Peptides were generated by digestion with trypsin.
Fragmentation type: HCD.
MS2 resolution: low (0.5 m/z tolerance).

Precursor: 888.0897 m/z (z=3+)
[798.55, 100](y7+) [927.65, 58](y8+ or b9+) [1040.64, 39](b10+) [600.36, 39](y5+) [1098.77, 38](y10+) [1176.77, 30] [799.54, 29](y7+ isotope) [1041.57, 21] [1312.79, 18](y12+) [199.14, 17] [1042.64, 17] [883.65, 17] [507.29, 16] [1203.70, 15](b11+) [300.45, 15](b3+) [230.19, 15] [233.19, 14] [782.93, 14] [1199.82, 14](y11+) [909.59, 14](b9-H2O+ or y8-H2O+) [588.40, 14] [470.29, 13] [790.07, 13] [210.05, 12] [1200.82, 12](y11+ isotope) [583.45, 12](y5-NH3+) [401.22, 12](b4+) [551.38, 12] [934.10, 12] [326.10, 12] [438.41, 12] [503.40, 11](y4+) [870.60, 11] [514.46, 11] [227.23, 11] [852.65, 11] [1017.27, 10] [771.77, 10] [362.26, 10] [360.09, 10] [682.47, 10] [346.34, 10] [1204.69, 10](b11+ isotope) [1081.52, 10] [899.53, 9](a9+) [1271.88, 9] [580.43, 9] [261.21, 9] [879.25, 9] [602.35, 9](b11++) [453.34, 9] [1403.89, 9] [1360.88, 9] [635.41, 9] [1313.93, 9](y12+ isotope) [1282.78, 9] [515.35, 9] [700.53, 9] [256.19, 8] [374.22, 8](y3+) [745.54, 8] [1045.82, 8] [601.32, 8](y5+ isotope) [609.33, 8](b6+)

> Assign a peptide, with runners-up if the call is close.
  ADLTHAGNFLYM(ox)LTGNEPTPEQAR | 0.99

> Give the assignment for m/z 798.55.
m/z 798.55 corresponds to y7+, i.e. the last 7 residues (PTPEQAR), charge 1+.

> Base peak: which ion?
Assignment for m/z 798.55: y7+, i.e. the last 7 residues (PTPEQAR), charge 1+.

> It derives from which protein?
Citrate synthase (gltA, Q9RWB2), residues 150 to 173.